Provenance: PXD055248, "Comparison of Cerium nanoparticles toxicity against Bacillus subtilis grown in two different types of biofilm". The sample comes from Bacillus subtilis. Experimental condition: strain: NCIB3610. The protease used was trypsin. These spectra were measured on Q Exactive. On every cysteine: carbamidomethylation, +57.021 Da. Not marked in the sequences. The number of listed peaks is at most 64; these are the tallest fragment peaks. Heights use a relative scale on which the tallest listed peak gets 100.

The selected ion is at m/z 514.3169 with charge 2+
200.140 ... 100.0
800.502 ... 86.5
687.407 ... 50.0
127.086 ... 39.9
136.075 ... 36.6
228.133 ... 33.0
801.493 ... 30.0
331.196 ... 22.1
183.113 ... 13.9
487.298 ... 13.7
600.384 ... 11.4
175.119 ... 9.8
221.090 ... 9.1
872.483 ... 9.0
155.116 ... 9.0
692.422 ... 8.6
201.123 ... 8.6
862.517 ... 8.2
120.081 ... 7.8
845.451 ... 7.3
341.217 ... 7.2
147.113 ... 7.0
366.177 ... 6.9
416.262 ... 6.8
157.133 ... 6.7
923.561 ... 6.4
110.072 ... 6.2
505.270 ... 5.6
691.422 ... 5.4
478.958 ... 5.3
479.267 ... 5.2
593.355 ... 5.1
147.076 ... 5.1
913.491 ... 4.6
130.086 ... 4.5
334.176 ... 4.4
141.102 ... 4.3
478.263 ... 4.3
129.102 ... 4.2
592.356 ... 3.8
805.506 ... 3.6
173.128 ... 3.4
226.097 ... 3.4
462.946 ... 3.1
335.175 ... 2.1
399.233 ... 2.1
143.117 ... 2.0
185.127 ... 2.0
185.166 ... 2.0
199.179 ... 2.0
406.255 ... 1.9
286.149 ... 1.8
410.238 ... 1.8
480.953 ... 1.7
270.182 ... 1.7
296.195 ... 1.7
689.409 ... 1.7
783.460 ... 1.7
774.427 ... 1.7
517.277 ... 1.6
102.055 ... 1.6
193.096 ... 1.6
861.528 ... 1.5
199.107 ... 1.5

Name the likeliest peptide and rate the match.
NILSLALQR [0.99]

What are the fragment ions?
y(1) 175.119 | y(3) 416.262 | y(4) 487.298 | y(5) 600.384 | y(6) 687.407 | y(7) 800.502 | b(2) 228.133 | b(3) 341.217 | y(2)-NH3 286.149 | y(3)-NH3 399.233 | y(7)-NH3 783.460 | b(4)-H2O 410.238 | a(2) 200.140 | internal-LA-CO 157.133 | internal-LS-CO 173.128 | internal-LS-H2O 183.113 | internal-LA 185.127 | internal-LS 201.123

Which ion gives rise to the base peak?
That peak, m/z 200.140, is a(2): the first 2 residues (NI), charge 1+, minus CO.

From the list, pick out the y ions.
y1, y3, y4, y5, y6 and y7.

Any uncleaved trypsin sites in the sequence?
The peptide contains none.